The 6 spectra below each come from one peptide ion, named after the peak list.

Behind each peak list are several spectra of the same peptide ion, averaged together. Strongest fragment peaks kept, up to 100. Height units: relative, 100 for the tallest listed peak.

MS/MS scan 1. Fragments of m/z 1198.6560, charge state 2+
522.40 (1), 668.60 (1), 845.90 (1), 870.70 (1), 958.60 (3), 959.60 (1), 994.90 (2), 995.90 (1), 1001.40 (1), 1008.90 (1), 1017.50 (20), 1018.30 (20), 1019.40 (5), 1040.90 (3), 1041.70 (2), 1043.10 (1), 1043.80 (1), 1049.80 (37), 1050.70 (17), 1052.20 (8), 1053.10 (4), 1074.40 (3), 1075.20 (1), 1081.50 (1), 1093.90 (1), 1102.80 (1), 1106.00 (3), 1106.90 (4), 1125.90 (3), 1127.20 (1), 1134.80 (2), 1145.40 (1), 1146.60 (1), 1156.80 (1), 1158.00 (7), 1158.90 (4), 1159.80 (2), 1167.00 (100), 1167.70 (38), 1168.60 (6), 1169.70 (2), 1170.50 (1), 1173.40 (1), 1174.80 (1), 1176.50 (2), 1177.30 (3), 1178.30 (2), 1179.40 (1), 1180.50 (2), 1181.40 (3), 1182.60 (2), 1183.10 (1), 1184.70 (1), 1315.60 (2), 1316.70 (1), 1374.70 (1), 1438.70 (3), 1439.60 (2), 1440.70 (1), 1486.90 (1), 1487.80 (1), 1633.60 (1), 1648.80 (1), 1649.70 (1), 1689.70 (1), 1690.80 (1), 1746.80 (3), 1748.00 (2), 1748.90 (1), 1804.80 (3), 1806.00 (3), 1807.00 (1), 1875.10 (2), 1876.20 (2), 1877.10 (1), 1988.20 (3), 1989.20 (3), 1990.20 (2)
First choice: GKLPPGPTPLPIFGNFLQIDM[Oxidation]K
Confidence in the match: 99%
Ion assignments:
- 958.60: b_10
- 959.60: b_10 iso1
- 1049.80: y_19++
- 1052.20: b_20++
- 1106.00: y_20++
- 1438.70: y_12
- 1439.60: y_12 iso1
- 1746.80: b_17
- 1748.00: b_17 iso1
- 1875.10: b_18
- 1876.20: b_18 iso1
- 1988.20: b_19
- 1989.20: b_19 iso1

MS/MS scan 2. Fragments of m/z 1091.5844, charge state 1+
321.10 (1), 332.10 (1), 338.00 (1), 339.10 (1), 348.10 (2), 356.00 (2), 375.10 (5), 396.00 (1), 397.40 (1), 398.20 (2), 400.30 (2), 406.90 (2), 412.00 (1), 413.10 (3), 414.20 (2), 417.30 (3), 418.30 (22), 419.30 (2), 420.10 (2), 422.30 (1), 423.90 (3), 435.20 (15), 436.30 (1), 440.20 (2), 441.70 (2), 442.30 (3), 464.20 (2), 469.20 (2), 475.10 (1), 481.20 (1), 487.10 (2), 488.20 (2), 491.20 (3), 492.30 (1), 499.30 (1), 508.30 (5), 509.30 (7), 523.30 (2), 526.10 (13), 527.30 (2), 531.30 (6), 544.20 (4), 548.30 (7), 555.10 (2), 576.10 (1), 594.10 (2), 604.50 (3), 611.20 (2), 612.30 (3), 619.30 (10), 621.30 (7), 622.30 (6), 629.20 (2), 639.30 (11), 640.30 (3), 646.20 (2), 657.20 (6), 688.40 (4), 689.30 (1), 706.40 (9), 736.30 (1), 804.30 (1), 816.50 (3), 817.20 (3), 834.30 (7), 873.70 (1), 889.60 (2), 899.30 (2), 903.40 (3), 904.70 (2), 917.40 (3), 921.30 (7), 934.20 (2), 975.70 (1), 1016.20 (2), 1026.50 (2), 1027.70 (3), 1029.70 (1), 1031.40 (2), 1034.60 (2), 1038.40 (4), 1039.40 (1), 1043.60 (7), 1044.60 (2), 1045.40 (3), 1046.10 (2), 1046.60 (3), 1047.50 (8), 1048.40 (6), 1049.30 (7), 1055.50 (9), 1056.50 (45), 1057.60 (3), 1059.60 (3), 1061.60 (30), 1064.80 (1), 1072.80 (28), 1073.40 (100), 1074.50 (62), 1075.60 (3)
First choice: GLSQSALPYR
Confidence in the match: 99%
Ion assignments:
- 418.30: y_3-NH3
- 419.30: y_3-NH3 iso1
- 435.20: y_3
- 436.30: y_3 iso1
- 526.10: b_6-H2O
- 619.30: y_5
- 639.30: b_7-H2O
- 640.30: b_7-H2O iso1
- 706.40: y_6
- 1073.40: parent-H2O

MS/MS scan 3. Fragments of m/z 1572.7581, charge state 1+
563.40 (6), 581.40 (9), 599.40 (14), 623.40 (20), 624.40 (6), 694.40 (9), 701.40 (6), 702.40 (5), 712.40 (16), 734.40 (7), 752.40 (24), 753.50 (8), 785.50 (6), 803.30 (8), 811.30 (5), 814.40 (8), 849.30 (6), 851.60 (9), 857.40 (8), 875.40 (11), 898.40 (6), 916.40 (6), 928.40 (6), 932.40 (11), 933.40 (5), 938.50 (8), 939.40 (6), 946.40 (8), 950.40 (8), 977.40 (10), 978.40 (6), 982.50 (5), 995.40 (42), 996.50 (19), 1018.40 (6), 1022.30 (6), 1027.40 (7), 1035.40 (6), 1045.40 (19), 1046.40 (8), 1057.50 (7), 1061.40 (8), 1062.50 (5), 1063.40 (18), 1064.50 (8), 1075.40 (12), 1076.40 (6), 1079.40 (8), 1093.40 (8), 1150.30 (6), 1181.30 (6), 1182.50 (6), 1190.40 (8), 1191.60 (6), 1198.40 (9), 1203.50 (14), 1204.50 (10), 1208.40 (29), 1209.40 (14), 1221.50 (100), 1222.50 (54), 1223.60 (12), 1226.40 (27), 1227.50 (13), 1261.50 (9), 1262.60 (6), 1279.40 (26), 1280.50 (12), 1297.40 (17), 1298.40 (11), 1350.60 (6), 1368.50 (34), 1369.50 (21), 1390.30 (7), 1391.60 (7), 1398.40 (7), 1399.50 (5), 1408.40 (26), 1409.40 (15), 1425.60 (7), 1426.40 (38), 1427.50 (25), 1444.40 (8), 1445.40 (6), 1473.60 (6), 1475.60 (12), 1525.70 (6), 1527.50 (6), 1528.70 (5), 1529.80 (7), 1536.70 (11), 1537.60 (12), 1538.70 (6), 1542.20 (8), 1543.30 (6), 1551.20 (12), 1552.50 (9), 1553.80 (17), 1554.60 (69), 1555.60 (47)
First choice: FGFPEGSVELYAEK
Confidence in the match: 99%
Ion assignments:
- 752.40: y_6
- 753.50: y_6 iso1
- 932.40: b_9-H2O
- 933.40: b_9-H2O iso1
- 950.40: b_9
- 977.40: y_9-H2O
- 978.40: y_9-H2O iso1
- 995.40: y_9
- 996.50: y_9 iso1
- 1045.40: b_10-H2O
- 1046.40: b_10-H2O iso1
- 1063.40: b_10
- 1064.50: b_10 iso1
- 1198.40: a_11
- 1203.50: y_11-H2O
- 1204.50: y_11-H2O iso1
- 1208.40: b_11-H2O
- 1209.40: b_11-H2O iso1
- 1221.50: y_11
- 1222.50: y_11 iso1
- 1226.40: b_11
- 1227.50: b_11 iso1
- 1279.40: b_12-H2O
- 1280.50: b_12-H2O iso1
- 1297.40: b_12
- 1298.40: b_12 iso1
- 1368.50: y_12
- 1369.50: y_12 iso1
- 1408.40: b_13-H2O
- 1409.40: b_13-H2O iso1
- 1426.40: b_13
- 1427.50: b_13 iso1
- 1554.60: parent-H2O

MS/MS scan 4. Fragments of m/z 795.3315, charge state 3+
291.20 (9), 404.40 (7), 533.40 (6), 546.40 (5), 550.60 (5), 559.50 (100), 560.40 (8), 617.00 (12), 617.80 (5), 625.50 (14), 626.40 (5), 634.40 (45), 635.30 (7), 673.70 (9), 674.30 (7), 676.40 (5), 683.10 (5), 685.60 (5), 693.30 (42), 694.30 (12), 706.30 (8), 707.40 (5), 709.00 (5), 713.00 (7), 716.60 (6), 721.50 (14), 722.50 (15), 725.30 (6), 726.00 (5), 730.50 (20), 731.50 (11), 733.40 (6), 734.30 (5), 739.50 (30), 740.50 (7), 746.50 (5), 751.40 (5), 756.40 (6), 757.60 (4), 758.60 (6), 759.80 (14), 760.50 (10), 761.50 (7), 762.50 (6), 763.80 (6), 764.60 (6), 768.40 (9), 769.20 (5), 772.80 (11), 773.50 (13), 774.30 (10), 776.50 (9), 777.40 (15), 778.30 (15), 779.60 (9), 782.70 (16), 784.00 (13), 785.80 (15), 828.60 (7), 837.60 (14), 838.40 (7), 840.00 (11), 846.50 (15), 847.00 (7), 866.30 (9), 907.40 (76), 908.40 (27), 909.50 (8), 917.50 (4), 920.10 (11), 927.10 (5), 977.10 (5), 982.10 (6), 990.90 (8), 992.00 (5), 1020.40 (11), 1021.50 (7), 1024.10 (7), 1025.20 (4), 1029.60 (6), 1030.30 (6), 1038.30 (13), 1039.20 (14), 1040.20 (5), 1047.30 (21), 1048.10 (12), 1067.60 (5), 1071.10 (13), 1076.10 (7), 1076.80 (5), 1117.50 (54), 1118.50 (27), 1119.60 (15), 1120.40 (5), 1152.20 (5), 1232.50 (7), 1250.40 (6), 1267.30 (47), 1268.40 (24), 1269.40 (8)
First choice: DKSTNC[Carbamidomethyl]C[Carbamidomethyl]GDNDPIDVC[Carbamidomethyl]EIGSK
Confidence in the match: 99%
Ion assignments:
- 291.20: y_3
- 533.40: y_5
- 546.40: b_5
- 559.50: y_10++
- 617.00: y_11++
- 634.40: b_11++
- 673.70: y_12++ or b_12-H2O++
- 693.30: y_6
- 694.30: y_6 iso1
- 706.30: b_6
- 722.50: y_13-H2O++
- 739.50: b_13++
- 759.80: y_14++
- 840.00: y_15++
- 846.50: b_15++
- 866.30: b_7
- 907.40: y_8
- 908.40: y_8 iso1
- 920.10: y_16++
- 977.10: y_17++
- 990.90: b_17++
- 1020.40: y_9
- 1021.50: y_9 iso1
- 1038.30: b_9
- 1047.30: b_18++
- 1071.10: y_19++
- 1076.10: b_19++
- 1117.50: y_10
- 1118.50: y_10 iso1
- 1232.50: y_11
- 1267.30: b_11
- 1268.40: b_11 iso1

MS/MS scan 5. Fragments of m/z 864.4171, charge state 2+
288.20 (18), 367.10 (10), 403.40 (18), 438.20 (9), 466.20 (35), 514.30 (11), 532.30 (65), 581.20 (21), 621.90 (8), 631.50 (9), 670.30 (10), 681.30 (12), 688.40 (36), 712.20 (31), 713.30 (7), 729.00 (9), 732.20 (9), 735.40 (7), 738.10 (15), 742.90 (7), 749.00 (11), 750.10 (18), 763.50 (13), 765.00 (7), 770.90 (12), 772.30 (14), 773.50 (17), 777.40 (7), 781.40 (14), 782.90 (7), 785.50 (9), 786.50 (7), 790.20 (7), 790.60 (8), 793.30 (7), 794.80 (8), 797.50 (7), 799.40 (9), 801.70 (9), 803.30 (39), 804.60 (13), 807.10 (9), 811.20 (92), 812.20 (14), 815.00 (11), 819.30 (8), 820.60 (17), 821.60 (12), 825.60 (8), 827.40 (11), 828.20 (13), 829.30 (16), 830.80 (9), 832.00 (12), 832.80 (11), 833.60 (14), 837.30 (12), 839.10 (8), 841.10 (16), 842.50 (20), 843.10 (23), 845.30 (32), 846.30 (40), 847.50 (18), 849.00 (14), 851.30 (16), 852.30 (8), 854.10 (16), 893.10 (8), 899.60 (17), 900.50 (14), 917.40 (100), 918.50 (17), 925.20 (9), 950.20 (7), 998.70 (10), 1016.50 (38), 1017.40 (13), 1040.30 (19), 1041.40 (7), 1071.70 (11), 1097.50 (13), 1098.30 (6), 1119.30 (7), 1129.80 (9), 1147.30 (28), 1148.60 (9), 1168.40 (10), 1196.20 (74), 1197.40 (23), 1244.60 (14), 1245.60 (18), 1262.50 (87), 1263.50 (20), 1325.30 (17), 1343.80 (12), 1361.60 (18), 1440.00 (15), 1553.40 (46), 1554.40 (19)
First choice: E[Glu->pyro-Glu]AALVDMVNDGVEDLR
Confidence in the match: 99%
Ion assignments:
- 288.20: y_2
- 367.10: b_4
- 403.40: y_3
- 438.20: a_5
- 466.20: b_5
- 532.30: y_4
- 581.20: b_6
- 670.30: y_6-H2O
- 681.30: y_12++
- 688.40: y_6
- 712.20: b_7
- 713.30: b_7 iso1
- 773.50: y_14++
- 793.30: b_8-H2O
- 803.30: y_7
- 811.20: b_8
- 812.20: b_8 iso1
- 917.40: y_8
- 918.50: y_8 iso1
- 925.20: b_9
- 1016.50: y_9
- 1017.40: y_9 iso1
- 1040.30: b_10
- 1041.40: b_10 iso1
- 1097.50: b_11
- 1098.30: b_11 iso1
- 1147.30: y_10
- 1262.50: y_11
- 1263.50: y_11 iso1
- 1361.60: y_12
- 1553.40: b_15
- 1554.40: b_15 iso1

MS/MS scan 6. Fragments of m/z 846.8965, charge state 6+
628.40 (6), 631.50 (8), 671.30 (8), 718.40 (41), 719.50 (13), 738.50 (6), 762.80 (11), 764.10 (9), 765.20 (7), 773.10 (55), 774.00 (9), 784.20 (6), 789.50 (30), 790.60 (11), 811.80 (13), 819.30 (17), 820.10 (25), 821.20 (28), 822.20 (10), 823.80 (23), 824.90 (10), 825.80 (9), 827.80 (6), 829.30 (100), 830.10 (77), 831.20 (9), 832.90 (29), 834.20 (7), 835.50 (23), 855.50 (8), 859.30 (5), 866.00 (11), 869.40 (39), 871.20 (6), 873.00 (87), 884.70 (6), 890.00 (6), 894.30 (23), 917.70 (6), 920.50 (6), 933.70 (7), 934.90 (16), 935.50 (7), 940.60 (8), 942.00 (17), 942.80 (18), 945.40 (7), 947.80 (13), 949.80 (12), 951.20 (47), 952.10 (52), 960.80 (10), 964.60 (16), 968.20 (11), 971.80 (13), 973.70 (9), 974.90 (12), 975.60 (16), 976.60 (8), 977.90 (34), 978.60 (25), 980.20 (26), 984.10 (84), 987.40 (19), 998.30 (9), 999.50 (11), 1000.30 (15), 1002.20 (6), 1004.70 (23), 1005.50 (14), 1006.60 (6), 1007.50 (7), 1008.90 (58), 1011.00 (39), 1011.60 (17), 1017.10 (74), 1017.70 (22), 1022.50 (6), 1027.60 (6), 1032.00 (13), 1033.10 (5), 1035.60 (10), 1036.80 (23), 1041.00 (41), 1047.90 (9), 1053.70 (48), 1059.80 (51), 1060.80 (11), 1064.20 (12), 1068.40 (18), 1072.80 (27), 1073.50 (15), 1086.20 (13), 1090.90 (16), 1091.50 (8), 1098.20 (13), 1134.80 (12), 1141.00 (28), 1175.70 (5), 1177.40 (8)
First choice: ELNSNHDGADETSEKEQQEAIEHIDEVQNEIDRLNEQASEEILK
Confidence in the match: 90%
Ion assignments:
- 631.50: y_5
- 718.40: y_6
- 719.50: y_6 iso1
- 773.10: y_13++
- 789.50: y_7
- 790.60: y_7 iso1
- 920.50: b_9-H2O
- 951.20: y_16++
- 984.10: b_26+++
- 1017.10: b_27+++
- 1059.80: b_28+++

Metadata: In terms of species, the sample is from Rattus norvegicus. The data were collected using CID fragmentation. Fragment m/z values are accurate only to about 0.5.